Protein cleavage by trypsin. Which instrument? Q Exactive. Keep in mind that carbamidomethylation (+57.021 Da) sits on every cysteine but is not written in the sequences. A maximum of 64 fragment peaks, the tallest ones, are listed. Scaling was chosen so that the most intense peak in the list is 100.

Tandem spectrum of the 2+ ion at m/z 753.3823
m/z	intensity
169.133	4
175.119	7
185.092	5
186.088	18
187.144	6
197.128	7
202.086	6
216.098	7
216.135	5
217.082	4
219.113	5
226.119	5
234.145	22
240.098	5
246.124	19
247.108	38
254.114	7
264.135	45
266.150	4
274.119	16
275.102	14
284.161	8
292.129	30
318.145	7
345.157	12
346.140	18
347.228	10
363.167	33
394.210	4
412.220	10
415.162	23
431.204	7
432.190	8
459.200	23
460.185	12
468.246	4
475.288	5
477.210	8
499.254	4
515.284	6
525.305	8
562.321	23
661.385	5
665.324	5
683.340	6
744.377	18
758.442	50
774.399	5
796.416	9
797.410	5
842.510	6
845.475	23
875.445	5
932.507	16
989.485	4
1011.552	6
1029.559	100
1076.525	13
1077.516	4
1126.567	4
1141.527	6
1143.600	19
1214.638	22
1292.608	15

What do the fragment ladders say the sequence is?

The precursor m/z of 753.3823 at charge 2+ translates to a neutral mass of 1504.750 Da.

y-ion ladder, read starting at the C-terminus, from H2O plus a proton (19.018):
y2 234.145: +215.127 = a gap consistent with K + S
y3 347.228: +113.083 = L/I
y4 475.288: +128.060 = Q
y5 562.321: +87.033 = S
y6 661.385: +99.064 = V
y7 758.442: +97.057 = P
y8 845.475: +87.033 = S
y9 932.507: +87.032 = S
y10 1029.559: +97.052 = P
y11 1143.600: +114.041 = N
y12 1214.638: +71.038 = A
Intact peptide (MH+) less the final y ion: 291.12 = a gap consistent with Q + Y

b fragments, read from the N-terminus, starting with one proton (1.007):
b2 292.129: +291.122 = a gap consistent with Q + Y
b3 363.167: +71.038 = A
b4 477.210: +114.043 = N

Reading, N- to C-terminus: [gap 291.122]ANPSSPVSQL[gap 215.127] (unresolved stretches are given as masses). L stands for leucine or isoleucine, which have the same mass.

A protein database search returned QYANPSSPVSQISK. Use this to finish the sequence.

QY weighs 291.122, for the gap of 291.122.
SK weighs 215.127, for the gap of 215.127.
Total: 1504.752 Da calculated, 1504.750 Da from the precursor.

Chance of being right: 99%
Peaks accounted for: 1029.559 = y10 | 758.442 = y7 | 264.135 = a2 | 363.167 = b3 | 292.129 = b2 | 562.321 = y5 | 459.200 = b4-H2O | 845.475 = y8 | 234.145 = y2 | 1214.638 = y12 | 1143.600 = y11 | 186.088 = int. AN | 744.377 = precursor-H2O^2 | 346.140 = b3-NH3 | 932.507 = y9 | 274.119 = b2-H2O | 275.102 = b2-NH3 | 460.185 = b4-NH3 | 345.157 = b3-H2O | 412.220 = int. PVSQ | 347.228 = y3 | 284.161 = int. SPV | 477.210 = b4 | 525.305 = int. PVSQI | 197.128 = int. PV | 216.098 = int. SQ | 1011.552 = y10-H2O | 1141.527 = b11-H2O | 515.284 = y10^2 | 475.288 = y4 | 216.135 = y2-H2O | 185.092 = int. PS | 661.385 = y6 | 266.150 = int. SPV-H2O | 1126.567 = y11-NH3 | 169.133 = int. PV-CO | 468.246 = int. PSSPV